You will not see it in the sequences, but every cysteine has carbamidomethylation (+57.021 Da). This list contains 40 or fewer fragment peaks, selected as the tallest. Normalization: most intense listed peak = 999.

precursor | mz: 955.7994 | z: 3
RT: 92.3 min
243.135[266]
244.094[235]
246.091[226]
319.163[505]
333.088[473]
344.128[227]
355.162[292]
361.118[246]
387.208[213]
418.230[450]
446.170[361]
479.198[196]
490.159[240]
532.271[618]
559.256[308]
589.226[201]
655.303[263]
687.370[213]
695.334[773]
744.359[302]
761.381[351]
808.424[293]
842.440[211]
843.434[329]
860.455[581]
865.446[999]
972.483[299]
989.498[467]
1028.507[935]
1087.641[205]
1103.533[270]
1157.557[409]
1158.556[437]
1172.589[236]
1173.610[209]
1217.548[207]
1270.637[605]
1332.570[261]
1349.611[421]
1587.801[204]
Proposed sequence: QPLSTYAVENMDFVLEYGLYNVGDK
Est. probability: 0.99
PTMs: none | Theoretical neutral mass: 2864.3579 Da | Explained intensity: 75% | Backbone bonds with an ion: 14 of 24 | Neutral mass: 2864.376 Da
Peak assignments: 243.135 -> internal-LE | 244.094 -> internal-EN | 246.091 -> internal-NM | 319.163 -> y3+ | 361.118 -> internal-NMD | 418.230 -> y4+ | 490.159 -> internal-ENMD | 532.271 -> y5+ | 695.334 -> y6+ | 744.359 -> b7-NH3+ | 761.381 -> b7+ | 808.424 -> y7+ | 842.440 -> b8-H2O+ | 843.434 -> b8-NH3+ | 860.455 -> b8+ | 865.446 -> y8+ | 972.483 -> b9-NH3+ | 989.498 -> b9+ | 1028.507 -> y9+ | 1103.533 -> b10+ | 1157.557 -> y10+ | 1158.556 -> y10+ isotope | 1217.548 -> b11-NH3+ | 1270.637 -> y11+ | 1332.570 -> b12-NH3+ | 1349.611 -> b12+

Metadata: The digestion used trypsin. The spectra were recorded with HCD fragmentation.